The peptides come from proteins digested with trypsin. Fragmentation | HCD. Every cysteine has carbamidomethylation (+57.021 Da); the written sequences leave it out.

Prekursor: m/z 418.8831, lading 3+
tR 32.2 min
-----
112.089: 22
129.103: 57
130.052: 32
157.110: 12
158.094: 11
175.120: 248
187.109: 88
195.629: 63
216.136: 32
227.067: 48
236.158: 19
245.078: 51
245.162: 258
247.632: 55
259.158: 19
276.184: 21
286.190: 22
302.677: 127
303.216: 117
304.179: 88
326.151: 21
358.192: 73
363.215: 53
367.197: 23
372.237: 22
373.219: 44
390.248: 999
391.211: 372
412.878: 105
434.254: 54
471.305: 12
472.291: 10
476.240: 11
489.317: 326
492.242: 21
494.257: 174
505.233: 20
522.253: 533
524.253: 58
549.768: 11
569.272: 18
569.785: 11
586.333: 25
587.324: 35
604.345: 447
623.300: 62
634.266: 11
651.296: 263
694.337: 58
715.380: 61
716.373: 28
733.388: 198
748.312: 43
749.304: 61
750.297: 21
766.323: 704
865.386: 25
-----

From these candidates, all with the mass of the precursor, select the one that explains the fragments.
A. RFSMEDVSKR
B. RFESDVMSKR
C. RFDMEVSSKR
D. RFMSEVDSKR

A fits best. Compare the matched b and y ions: 19 for A, 8 for B, 8 for C and 15 for D.

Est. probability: 99%
Marked peaks:
| m/z | ion |
|---|---|
| 390.248 | y3 |
| 766.323 | b6 |
| 522.253 | b4 |
| 604.345 | y5 |
| 391.211 | b3 |
| 489.317 | y4 |
| 651.296 | b5 |
| 245.162 | y4²⁺ |
| 175.120 | y1 |
| 733.388 | y6 |
| 494.257 | a4 |
| 302.677 | y5²⁺ |
| 303.216 | y2 |
| 412.878 | prec-H2O³⁺ |
| 187.109 | internal VS |
| 304.179 | b2 |
| 358.192 | y6-H2O²⁺ |
| 195.629 | y3²⁺ |
| 623.300 | a5 |
| 715.380 | y6-H2O |
| 749.304 | b6-NH3 |
| 363.215 | a3 |
| 245.078 | internal ED |
| 227.067 | internal ED-H2O |
| 373.219 | y3-NH3 |
| 748.312 | b6-H2O |
| 587.324 | y5-NH3 |
| 216.136 | internal SK |
| 586.333 | y5-H2O |
| 865.386 | b7 |
| 367.197 | y6²⁺ |
| 372.237 | y3-H2O |
| 286.190 | y2-NH3 |
| 112.089 | immonium R-NH3 |
| 276.184 | a2 |
| 326.151 | b5²⁺ |
| 236.158 | y4-H2O²⁺ |
| 157.110 | y1-H2O |
| 471.305 | y4-H2O |
| 476.240 | y8²⁺ |
| 634.266 | b5-NH3 |
| 549.768 | y9²⁺ |
| 158.094 | y1-NH3 |
| 472.291 | y4-NH3 |